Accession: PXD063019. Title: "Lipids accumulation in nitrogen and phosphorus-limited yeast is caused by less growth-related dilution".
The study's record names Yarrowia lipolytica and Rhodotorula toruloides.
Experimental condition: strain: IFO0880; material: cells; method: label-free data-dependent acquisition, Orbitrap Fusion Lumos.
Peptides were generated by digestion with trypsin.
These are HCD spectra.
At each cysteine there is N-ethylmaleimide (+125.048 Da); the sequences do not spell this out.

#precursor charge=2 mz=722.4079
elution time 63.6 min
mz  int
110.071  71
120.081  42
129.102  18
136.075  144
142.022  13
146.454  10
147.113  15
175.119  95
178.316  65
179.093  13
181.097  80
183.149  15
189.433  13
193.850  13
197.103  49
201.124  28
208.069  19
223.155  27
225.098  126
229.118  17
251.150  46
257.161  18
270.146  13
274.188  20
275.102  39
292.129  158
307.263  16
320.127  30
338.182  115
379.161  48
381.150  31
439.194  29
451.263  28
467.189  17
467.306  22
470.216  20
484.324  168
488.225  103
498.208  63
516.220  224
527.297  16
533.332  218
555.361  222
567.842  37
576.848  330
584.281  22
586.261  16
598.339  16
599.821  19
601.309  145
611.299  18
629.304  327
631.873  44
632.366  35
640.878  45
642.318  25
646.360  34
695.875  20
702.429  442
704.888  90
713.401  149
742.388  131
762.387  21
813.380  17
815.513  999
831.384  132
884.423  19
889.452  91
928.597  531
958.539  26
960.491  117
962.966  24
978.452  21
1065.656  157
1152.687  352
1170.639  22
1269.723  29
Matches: {"YQSHILFAPIVR": "99%"}
Mods: none; Elemental formula: C69H106N18O16; Calculated monoisotopic mass: 1442.8034 Da; Intensity explained: 85%; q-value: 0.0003; Order not shown by the fragments: P9-I10
Labelled peaks: y1 (175.119), y2 (274.188), y4 (484.324), y5 (555.361), y6 (702.429), y7 (815.513), y8 (928.597), y9 (1065.656), y9++ (533.332), y10 (1152.687), y10++ (576.848), y11++ (640.878), b2 (292.129), b3 (379.161), b4 (516.220), b5 (629.304), b6 (742.388), b7 (889.452), b8 (960.491), b10 (1170.639), y2-NH3 (257.161), y10-H2O++ (567.842), y11-H2O++ (631.873), y11-NH3++ (632.366), b2-NH3 (275.102), b4-H2O (498.208), b5-H2O (611.299), a4 (488.225), a5 (601.309), precursor-H2O++ (713.401), SH-CO internal (197.103), HI-CO internal (223.155), SH internal (225.098), HI internal (251.150), SHI internal (338.182), SHIL internal (451.263), imm(H) (110.071), imm(F) (120.081), imm(Y) (136.075)